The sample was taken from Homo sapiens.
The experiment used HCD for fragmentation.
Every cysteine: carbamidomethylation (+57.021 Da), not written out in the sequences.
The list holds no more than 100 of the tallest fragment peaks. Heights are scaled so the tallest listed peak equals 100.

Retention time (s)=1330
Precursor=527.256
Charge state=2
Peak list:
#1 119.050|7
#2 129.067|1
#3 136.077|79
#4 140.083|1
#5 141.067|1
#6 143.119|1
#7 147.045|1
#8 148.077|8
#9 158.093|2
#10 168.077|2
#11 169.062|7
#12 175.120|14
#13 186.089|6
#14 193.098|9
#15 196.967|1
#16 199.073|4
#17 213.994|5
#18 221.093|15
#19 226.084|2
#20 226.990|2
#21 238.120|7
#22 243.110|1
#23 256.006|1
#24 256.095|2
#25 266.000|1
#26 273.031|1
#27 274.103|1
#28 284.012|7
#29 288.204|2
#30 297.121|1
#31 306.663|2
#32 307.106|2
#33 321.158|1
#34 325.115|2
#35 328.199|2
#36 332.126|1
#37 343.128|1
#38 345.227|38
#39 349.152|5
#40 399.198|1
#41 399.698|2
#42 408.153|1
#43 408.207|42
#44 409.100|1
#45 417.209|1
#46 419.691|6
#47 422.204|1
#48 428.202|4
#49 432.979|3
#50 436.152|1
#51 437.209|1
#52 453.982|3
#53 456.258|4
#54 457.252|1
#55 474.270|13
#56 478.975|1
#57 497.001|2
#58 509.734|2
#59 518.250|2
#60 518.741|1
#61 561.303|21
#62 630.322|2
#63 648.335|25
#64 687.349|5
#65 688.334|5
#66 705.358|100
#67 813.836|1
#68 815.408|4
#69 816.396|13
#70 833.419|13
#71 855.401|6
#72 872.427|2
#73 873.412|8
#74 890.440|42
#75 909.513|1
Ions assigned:
- y1 +R, 175.120
- y2 +L, 288.204
- y3 +G, 345.227
- y4 +E, 474.270
- y5 +S, 561.303
- y6 +S, 648.335
- y7 +G, 705.358
- y8 +Q, 833.419
- y8++, 417.209
- y9 +G, 890.440
- b2 +YG, 221.093
- b3 +Q, 349.152
- y1-NH3, 158.093
- y3-NH3, 328.199
- y4-H2O, 456.258
- y6-H2O, 630.322
- y7-H2O, 687.349
- y7-NH3, 688.334
- y8-H2O, 815.408
- y8-NH3, 816.396
- y8-H2O++, 408.207
- y9-H2O, 872.427
- y9-NH3, 873.412
- y9-NH3++, 437.209
- b3-NH3, 332.126
- a2, 193.098
- a3, 321.158
- precursor-H2O++, 518.250
- precursor-NH3++, 518.741
- internal GQ, 186.089
- internal GQG, 243.110
- internal SEG-H2O, 256.095
- internal SEG, 274.103
- imm(Y), 136.077
Assignment: YGQGSSEGLR, probability 99%
Modified residues: none | Elemental formula: C43H68N14O17 | Monoisotopic mass: 1052.4887 Da | Bond coverage: 9 of 9 | Protein's organism: Homo sapiens | Residues the ladder does not order: none